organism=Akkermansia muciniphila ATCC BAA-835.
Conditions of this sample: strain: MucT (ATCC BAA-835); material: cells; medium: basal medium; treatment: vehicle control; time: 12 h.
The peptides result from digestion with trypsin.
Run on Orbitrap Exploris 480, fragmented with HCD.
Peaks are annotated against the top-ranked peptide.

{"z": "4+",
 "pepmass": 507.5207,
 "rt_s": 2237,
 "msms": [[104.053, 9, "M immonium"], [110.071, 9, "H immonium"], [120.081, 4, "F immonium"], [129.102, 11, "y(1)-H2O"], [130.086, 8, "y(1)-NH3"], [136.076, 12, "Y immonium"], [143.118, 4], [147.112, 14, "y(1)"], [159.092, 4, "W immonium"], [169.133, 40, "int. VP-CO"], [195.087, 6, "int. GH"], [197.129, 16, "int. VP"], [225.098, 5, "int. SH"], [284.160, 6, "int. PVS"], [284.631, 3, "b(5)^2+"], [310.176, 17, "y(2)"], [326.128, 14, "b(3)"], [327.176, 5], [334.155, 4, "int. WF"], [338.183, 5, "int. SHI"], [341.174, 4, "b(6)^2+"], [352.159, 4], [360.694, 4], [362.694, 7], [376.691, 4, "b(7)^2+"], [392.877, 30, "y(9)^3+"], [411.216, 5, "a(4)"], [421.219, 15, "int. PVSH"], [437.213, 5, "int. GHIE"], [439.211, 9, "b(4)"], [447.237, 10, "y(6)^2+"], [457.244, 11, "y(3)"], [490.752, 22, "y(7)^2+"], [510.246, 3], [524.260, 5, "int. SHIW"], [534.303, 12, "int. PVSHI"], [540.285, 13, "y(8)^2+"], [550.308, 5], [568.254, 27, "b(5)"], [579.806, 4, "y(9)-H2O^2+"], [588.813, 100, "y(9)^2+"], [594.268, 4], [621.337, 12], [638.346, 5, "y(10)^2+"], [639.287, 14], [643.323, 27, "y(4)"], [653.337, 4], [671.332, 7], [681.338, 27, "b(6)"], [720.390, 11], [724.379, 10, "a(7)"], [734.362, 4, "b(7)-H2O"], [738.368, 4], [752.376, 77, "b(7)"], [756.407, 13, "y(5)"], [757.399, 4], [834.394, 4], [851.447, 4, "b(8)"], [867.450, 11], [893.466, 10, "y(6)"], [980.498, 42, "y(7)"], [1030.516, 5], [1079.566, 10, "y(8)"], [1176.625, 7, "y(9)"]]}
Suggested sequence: MGHIELAVPVSHIWFYK, probability 99%
Modifications: none
Molecular formula: C98H143N23O22S
Calculated monoisotopic mass: 2026.0499 Da
Error: +1.9 ppm
Bonds covered: 14 of 16
Taxon: Akkermansia muciniphila
Neutral mass: 2026.054 Da
Stretches of unproven order: M1-H3